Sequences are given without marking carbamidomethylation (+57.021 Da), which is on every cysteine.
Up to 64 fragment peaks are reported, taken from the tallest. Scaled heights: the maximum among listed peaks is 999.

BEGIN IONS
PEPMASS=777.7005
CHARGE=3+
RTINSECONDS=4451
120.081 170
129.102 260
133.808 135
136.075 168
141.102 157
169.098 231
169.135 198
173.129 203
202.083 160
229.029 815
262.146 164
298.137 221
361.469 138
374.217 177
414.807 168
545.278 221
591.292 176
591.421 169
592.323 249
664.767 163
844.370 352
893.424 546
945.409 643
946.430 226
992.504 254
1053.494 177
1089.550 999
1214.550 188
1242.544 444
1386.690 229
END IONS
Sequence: ERTPCAETPAEPVDWAFAQR
Estimated confidence: good
Monoisotopic mass: 2330.0750 Da; Mass error: +2.0 ppm; Intensity explained: 58%; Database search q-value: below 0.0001; From protein: Kinesin-like protein KIF1A (KIF1A, Q12756); Protein positions: 605-624; Taxon: Homo sapiens; Residues whose order the peaks leave open: E1-E7, P9-E11, D14-W15, A16-F17, A18-R20
Fragment ions: 120.081 [imm. F], 141.102 [PA-CO internal], 169.098 [PA internal], 374.217 [y3], 545.278 [y9^2+], 592.323 [y5], 844.370 [b7], 893.424 [y7], 945.409 [b8], 992.504 [y8], 1089.550 [y9], 1214.550 [a11], 1242.544 [b11], 1386.690 [y12]

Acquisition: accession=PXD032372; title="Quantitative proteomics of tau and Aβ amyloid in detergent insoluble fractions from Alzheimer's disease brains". The sample under study is from Homo sapiens. Sample conditions: material: frontal cortex; clinical group: Alzheimer's disease. The enzyme used for digestion was trypsin. Acquired on Orbitrap Eclipse with HCD.